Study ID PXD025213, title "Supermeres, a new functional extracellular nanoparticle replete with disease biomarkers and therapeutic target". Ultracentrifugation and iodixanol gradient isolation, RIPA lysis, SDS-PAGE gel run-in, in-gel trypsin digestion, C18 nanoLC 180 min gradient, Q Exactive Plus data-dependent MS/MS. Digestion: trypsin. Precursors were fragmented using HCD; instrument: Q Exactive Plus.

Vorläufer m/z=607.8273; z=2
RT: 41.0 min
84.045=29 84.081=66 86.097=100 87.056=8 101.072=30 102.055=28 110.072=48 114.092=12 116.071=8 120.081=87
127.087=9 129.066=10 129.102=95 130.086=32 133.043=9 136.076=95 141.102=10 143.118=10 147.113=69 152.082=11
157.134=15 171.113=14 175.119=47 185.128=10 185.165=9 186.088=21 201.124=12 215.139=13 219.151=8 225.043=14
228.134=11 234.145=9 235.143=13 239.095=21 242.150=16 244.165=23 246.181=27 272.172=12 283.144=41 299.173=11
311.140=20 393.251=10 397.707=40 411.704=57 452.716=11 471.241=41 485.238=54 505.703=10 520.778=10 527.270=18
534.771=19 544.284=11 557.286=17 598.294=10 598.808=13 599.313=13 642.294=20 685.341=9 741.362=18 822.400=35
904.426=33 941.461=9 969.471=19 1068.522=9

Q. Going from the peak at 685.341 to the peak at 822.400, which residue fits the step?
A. A gap of 137.059 fits histidine (H), residue mass 137.059.

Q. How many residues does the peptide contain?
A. The peptide has 9 residues.

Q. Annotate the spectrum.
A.
147.113 → y1+ +K
246.181 → y2+ +V
393.251 → y3+ +F
557.286 → b4+
685.341 → b5+ +Q
822.400 → b6+ +H
411.704 → b6++
969.471 → b7+ +F
485.238 → b7++
534.771 → b8++ +V
129.102 → y1-H2O+
130.086 → y1-NH3+
599.313 → parent-NH3++
84.045 → immonium Q-NH3
84.081 → immonium K-NH3
101.072 → immonium Q
110.072 → immonium H
120.081 → immonium F

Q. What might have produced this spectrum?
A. VWRDQHFVK [98%]

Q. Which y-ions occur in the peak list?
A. y1, y2 and y3.

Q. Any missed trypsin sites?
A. It contains 1, located after R3.